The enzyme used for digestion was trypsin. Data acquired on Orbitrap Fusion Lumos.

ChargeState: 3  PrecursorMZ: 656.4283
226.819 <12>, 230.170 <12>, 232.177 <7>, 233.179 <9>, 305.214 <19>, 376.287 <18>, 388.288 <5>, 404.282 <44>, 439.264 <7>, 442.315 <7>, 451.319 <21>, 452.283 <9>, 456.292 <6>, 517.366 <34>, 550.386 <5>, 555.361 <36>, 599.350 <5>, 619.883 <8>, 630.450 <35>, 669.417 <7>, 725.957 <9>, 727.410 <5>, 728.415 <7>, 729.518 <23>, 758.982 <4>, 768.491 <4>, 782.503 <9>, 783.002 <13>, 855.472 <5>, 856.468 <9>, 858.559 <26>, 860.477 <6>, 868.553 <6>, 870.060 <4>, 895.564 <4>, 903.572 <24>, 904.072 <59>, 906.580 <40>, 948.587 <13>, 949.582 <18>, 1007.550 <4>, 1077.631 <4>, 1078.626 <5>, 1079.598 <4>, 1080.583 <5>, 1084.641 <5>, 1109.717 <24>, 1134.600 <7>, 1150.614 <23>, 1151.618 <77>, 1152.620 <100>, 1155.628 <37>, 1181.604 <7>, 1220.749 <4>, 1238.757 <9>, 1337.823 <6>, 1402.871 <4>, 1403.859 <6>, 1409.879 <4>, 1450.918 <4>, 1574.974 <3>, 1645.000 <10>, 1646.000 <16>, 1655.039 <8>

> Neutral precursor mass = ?
1966.263 Da [(m/z − 1.00728) × 3].

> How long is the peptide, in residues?
Its length is 9 residues.

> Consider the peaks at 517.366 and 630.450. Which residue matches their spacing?
The gap comes to 113.084. The residue that fits is leucine or isoleucine (L/I), residue mass 113.084.

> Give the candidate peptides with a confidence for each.
* [TMTpro]-VLLVEPEK[TMTpro]K[TMTpro] - 99%

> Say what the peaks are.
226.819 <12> n/a, 230.170 <12> n/a, 232.177 <7> n/a, 233.179 <9> n/a, 305.214 <19> intact tag, 376.287 <18> a1, 388.288 <5> n/a, 404.282 <44> b1, 439.264 <7> n/a, 442.315 <7> y2^2, 451.319 <21> y1, 452.283 <9> n/a, 456.292 <6> n/a, 517.366 <34> b2, 550.386 <5> n/a, 555.361 <36> y4^2, 599.350 <5> n/a, 619.883 <8> y5^2, 630.450 <35> b3, 669.417 <7> y6^2, 725.957 <9> y7^2, 727.410 <5> n/a, 728.415 <7> n/a, 729.518 <23> b4, 758.982 <4> b8^2, 768.491 <4> n/a, 782.503 <9> y8^2, 783.002 <13> y8^2 isotope, 855.472 <5> n/a, 856.468 <9> n/a, 858.559 <26> b5, 860.477 <6> n/a, 868.553 <6> n/a, 870.060 <4> n/a, 895.564 <4> n/a, 903.572 <24> n/a, 904.072 <59> n/a, 906.580 <40> n/a, 948.587 <13> n/a, 949.582 <18> n/a, 1007.550 <4> n/a, 1077.631 <4> n/a, 1078.626 <5> n/a, 1079.598 <4> n/a, 1080.583 <5> n/a, 1084.641 <5> n/a, 1109.717 <24> y4, 1134.600 <7> n/a, 1150.614 <23> n/a, 1151.618 <77> n/a, 1152.620 <100> n/a, 1155.628 <37> n/a, 1181.604 <7> n/a, 1220.749 <4> y5-H2O, 1238.757 <9> y5, 1337.823 <6> y6, 1402.871 <4> n/a, 1403.859 <6> n/a, 1409.879 <4> n/a, 1450.918 <4> y7, 1574.974 <3> n/a, 1645.000 <10> n/a, 1646.000 <16> n/a, 1655.039 <8> n/a

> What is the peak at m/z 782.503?
At m/z 782.503: y8^2, corresponding to the last 8 residues (LLVEPEKK), charge 2+.

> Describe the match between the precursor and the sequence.
The calculated m/z comes out at 656.4289, for an error of -0.9 ppm.

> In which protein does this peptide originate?
Cyclic nucleotide-binding domain-containing protein (Bd3374, Q6MI06), residues 170 to 178.